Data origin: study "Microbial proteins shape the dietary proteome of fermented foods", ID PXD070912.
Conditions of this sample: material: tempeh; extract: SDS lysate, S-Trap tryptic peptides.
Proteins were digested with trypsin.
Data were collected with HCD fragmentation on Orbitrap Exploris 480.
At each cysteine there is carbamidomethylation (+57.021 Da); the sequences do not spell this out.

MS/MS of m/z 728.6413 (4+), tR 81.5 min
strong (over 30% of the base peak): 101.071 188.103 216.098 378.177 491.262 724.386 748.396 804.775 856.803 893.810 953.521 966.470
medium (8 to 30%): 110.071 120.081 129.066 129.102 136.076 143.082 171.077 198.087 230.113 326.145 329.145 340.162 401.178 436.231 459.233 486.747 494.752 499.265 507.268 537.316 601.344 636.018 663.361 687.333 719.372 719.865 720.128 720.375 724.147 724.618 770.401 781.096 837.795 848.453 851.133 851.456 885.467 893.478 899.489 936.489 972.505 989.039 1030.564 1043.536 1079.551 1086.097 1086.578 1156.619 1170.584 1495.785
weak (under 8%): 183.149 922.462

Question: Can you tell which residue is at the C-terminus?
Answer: Residue: glutamine (Q).

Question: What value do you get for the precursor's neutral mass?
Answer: Mass (neutral) 2910.536 Da, computed as (m/z − 1.00728) × 4.

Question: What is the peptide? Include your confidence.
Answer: NTQGVAGLGHAPISLPNQLASHFGLQRQ
Confidence in the match: very high, 99%

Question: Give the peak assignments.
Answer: immonium Q at 101.071; immonium H at 110.071; immonium F at 120.081; y(1)-H2O at 129.066; a(2) at 188.103; b(2)-H2O at 198.087; b(2) at 216.098; internal TQ at 230.113; b(3)-H2O at 326.145; internal PNQ at 340.162; b(4) at 401.178; b(10)-H2O^2 at 459.233; b(11)-H2O^2 at 494.752; y(13)^3 at 499.265; y(5) at 601.344; y(17)^3 at 636.018; p-H2O^4 at 724.147; y(20)^3 at 724.386; y(22)^3 at 781.096; y(23)^3 at 804.775; y(24)^3 at 837.795; y(15)^2 at 848.453; y(25)^3 at 856.803; y(7) at 885.467; y(26)^3 at 899.489; y(17)^2 at 953.521; y(8) at 972.505; y(18)^2 at 989.039; y(9) at 1043.536; y(20)^2 at 1086.097; y(10) at 1156.619; y(13) at 1495.785

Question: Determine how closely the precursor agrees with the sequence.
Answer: theoretical_mz=728.6376; error=+5.1 ppm.

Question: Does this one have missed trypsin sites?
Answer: 1, on the C-terminal side of R27.

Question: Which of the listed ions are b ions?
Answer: b2 and b4.

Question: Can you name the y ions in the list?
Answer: y5, y7, y8, y9, y10, y13, y15, y17, y18, y20, y22, y23, y24, y25 and y26.